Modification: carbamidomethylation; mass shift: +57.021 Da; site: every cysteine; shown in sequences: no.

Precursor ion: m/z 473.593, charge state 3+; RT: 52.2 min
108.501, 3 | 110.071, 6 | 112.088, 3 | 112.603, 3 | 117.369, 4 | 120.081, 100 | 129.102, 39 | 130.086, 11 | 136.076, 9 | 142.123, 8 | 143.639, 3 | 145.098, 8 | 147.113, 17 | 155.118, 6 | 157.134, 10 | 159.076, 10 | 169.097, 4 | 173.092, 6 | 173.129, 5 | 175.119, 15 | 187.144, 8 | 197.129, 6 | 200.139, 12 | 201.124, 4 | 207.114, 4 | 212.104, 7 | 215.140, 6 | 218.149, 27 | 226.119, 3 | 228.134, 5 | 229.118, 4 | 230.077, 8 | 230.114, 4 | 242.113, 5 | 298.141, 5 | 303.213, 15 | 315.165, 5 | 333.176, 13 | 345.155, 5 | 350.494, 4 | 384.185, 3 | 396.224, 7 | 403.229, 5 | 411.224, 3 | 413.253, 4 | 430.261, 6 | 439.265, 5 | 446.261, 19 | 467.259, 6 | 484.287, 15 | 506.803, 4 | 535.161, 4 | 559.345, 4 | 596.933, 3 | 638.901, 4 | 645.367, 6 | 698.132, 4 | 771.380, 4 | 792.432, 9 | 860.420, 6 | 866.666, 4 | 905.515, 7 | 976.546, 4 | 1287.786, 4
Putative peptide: KIGNAFDNIIDAK
Probability correct: 0.99
PTMs: none | Chemical formula: C63H103N17O20 | Share of listed intensity explained: 55% | Residues whose order the peaks leave open: K1-N4, F6-N8
Peak identities: y1 = 147.11, y2 = 218.15, y3 = 333.18, y4 = 446.26, y5 = 559.35, b4 = 413.25, b5 = 484.29, b8 = 860.42, y1-H2O = 129.10, y1-NH3 = 130.09, y2-H2O = 200.14, y2-NH3 = 201.12, y3-H2O = 315.17, y7-NH3 = 771.38, b4-NH3 = 396.22, b5-NH3 = 467.26, internal NI = 228.13, internal ID = 229.12, internal DN = 230.08, Imm-F = 120.08

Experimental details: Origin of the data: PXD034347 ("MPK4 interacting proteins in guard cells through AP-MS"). The sample was prepared from Arabidopsis thaliana. 500 epidermal peels ground in buffer; anti-FLAG bead immunoprecipitation with 3xFLAG peptide elution; SDS-PAGE, in-gel trypsin digestion, ZipTip desalting; nanoLC C18 (180 min gradient) on Q Exactive Plus, DDA top10 HCD. Sample conditions: treatment: bait: anti-FLAG immunoprecipitation; extract: anti-FLAG immunoprecipitate. Protease: trypsin. Fragmentation used: HCD.